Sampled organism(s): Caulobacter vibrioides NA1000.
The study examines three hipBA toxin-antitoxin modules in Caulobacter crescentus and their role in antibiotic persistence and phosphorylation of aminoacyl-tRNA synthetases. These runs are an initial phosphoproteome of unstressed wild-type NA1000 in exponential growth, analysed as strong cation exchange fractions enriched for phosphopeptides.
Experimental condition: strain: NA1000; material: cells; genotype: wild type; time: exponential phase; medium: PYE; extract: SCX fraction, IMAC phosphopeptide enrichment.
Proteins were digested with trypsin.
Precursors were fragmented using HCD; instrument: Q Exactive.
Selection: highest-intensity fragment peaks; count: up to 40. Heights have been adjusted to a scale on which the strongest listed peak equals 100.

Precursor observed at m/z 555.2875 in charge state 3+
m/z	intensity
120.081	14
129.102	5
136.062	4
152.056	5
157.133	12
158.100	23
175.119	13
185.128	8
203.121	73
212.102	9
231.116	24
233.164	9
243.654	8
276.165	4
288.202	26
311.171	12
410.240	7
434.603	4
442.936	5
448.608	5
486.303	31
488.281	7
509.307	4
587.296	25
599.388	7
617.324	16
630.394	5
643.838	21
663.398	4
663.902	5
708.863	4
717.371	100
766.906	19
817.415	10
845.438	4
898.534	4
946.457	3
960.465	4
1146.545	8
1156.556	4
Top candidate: MVFIGRDLDEAELR
Probability: 0.99
Modifications: none; Molecular formula: C72H118N20O23S; Calculated monoisotopic mass: 1662.8399 Da; Error: +0.4 ppm; Explained intensity: 64%; Bonds covered: 10 of 13; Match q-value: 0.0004; Taxon: Caulobacter vibrioides; Measured neutral mass: 1662.841 Da; Order not shown by the fragments: G5-R6, L8-D9, A11-E12
Fragment ions: 717.371 (y12++), 203.121 (a2+), 288.202 (y2+), 587.296 (y10++), 231.116 (b2+), 643.838 (y11++), 766.906 (y13++), 617.324 (y5+), 120.081 (immonium F), 175.119 (y1+), 488.281 (y4+), 845.438 (y7+), 708.863 (y12-NH3++), 960.465 (y8+), 1156.556 (y10-NH3+)